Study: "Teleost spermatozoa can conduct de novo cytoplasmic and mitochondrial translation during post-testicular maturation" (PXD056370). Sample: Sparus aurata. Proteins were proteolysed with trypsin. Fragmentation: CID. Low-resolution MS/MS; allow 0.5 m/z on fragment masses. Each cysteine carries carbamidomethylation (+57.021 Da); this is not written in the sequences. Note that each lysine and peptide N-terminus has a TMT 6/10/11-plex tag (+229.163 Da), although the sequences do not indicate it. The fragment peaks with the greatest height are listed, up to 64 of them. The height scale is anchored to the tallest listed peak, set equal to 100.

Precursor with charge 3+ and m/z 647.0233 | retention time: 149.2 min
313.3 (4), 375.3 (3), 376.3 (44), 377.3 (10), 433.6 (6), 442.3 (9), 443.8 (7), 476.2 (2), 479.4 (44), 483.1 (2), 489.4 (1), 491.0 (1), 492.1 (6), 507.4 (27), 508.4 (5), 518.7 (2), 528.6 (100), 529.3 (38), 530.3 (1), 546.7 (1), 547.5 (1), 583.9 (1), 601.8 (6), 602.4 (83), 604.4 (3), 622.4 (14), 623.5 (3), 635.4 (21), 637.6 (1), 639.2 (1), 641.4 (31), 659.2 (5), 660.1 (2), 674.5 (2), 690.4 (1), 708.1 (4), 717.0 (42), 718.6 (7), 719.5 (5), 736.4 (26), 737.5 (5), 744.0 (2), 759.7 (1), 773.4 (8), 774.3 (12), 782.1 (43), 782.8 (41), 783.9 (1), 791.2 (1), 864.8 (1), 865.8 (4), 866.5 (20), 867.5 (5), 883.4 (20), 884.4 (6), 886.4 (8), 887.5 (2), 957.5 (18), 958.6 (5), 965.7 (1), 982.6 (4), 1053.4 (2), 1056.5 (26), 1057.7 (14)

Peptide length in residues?
13 residues in total.

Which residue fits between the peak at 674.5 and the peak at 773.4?
For a gap of 98.9, the match is valine (V), with residue mass 99.1.

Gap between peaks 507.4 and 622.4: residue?
The gap equals 115.0 and corresponds to aspartate (D), which has a residue mass of 115.0.

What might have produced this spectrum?
VTDEVIAVFNDMK (prob. 0.99)

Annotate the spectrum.
376.3 y1 | 377.3 y1+i | 442.3 y5^2 | 443.8 b6^2 | 479.4 b7^2 | 492.1 y6^2 | 507.4 y2 | 508.4 y2+i | 528.6 b8^2 | 602.4 b9^2 | 604.4 y3-18 | 622.4 y3 | 623.5 y3+i | 641.4 p-18^3 | 674.5 b4 | 717.0 b11^2 | 736.4 y4 | 737.5 y4+i | 773.4 b5 | 782.1 b12^2 | 866.5 y5-17 | 867.5 y5-17+i | 883.4 y5 | 884.4 y5+i | 886.4 b6 | 887.5 b6+i | 957.5 b7 | 958.6 b7+i | 982.6 y6 | 1056.5 b8 | 1057.7 b8+i